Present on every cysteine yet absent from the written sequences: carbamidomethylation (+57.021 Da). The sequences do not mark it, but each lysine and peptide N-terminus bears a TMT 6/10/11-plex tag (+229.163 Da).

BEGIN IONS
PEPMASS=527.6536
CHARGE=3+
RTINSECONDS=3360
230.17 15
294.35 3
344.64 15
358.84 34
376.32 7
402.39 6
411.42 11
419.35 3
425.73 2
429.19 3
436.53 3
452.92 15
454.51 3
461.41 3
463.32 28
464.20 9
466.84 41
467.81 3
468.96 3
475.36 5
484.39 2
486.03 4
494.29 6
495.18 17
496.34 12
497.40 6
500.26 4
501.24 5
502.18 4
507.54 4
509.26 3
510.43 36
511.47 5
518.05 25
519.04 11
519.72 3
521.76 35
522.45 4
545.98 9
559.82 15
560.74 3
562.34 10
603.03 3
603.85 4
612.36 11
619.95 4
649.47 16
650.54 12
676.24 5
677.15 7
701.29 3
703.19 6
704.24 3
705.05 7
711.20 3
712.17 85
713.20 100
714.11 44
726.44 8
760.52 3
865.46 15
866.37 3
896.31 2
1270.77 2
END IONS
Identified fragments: y1 +K (376.32); y2 +S (463.32); y3 +V (562.34); y4 +S (649.47); y6 +SE (865.46); b1^2 +K (294.35); b2^2 +E (358.84); b3^2 +S (402.39); b4^2 +E (466.84); b5^2 +S (510.43); b6^2 +V (559.82); precursor-18^3 (521.76); y2 M+1 (464.20); y6 M+1 (866.37)
Sequence: KESESVSK
How sure: 0.99
Mods: only the fixed ones | Formula: C60[13C]12H124N13[15N]3O22 | Monoisotopic mass: 1579.9390 Da | From protein: Protein ecdysoneless homolog (ECD, O95905) | Order not fixed by the main ion series: none

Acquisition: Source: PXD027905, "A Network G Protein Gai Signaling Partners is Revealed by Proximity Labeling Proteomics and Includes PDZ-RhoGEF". The sample originates from Homo sapiens. The digest was prepared with trypsin. The spectra come from Orbitrap Fusion, and fragmentation was by CID. MS2 resolution: low (0.5 m/z tolerance).